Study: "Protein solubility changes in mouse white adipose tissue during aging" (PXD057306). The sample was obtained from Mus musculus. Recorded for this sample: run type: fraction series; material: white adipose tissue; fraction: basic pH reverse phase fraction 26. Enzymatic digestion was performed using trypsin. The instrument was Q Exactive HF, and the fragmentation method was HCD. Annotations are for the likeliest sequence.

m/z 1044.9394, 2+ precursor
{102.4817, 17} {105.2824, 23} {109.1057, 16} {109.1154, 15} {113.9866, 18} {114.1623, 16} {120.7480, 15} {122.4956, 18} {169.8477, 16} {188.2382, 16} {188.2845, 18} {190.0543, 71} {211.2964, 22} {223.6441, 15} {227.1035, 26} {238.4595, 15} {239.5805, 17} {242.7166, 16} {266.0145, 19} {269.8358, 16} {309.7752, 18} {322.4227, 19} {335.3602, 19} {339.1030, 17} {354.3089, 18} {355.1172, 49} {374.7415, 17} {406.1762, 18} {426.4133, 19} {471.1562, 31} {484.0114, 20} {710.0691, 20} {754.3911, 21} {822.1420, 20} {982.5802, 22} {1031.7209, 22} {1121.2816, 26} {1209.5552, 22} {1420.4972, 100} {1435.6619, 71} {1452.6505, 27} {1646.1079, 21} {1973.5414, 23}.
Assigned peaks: y6 at 754.3911, y9 at 1209.5552, y11 at 1435.6619, b1 at 190.0543
Leading candidate: [+42.0106]-M[+15.9949]ETSM[+15.9949]PEYYEVFGEFR - probable, 90%
Mods: acetylation on the N-terminus, oxidation on M1 and oxidation on M5
Molecular formula: C93H129N19O32S2
Precursor error: +7.2 ppm
Share of listed intensity explained: 18%
From protein: Sulfotransferase 1E1 (Sult1e1, P49891)
Location: 1-16
Protein's organism: Mus musculus
Neutral mass: 2087.864 Da
Stretches of unproven order: E2-M5, P6-E7, Y8-E10, V11-R16